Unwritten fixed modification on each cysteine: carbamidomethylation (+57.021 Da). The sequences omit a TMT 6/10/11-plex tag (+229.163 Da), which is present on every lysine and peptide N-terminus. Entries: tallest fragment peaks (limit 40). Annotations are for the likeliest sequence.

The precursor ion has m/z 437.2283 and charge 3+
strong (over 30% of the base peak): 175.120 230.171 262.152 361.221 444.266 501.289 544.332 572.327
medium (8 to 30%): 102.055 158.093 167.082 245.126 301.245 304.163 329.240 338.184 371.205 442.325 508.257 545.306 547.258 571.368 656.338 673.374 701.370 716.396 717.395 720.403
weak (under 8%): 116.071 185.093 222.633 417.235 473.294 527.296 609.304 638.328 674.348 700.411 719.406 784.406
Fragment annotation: imm E at 102.055, y1-NH3 at 158.093, y1 at 175.120, intact tag at 230.171, y2-NH3 at 245.126, y2 at 262.152, a1 at 301.245, b1 at 329.240, y3 at 361.221, b2 at 444.266, a3 at 473.294, b3 at 501.289, y4 at 508.257, a4 at 544.332, y5-CH4SO at 545.306, b4 at 572.327, y5 at 609.304, a5 at 673.374, y6-CH4SO at 674.348, b5 at 701.370, b6-H2O at 784.406
Plausible peptides: {"VDGAETM[Oxidation]VSR": "99%"}
Modifications: oxidation on M7
Chemical formula: C50[13C]4H93N14[15N]O20S
Precursor error: +6.4 ppm
Intensity explained: 76%
Backbone bonds with an ion: 9 of 9
Source protein: Glycolate oxidase iron-sulfur subunit (Dhaf_4384, B8FVI7)
Species: Desulfitobacterium hafniense
Measured neutral mass: 1308.663 Da

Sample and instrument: The sample under study is from Desulfitobacterium hafniense DCB-2. Recorded for this sample: strain: DCB-2; material: cells; extract: OFF-Gel peptide fraction; fraction: 01. For digestion, trypsin was used. MS2 spectra: HCD, acquired on Orbitrap Fusion Lumos.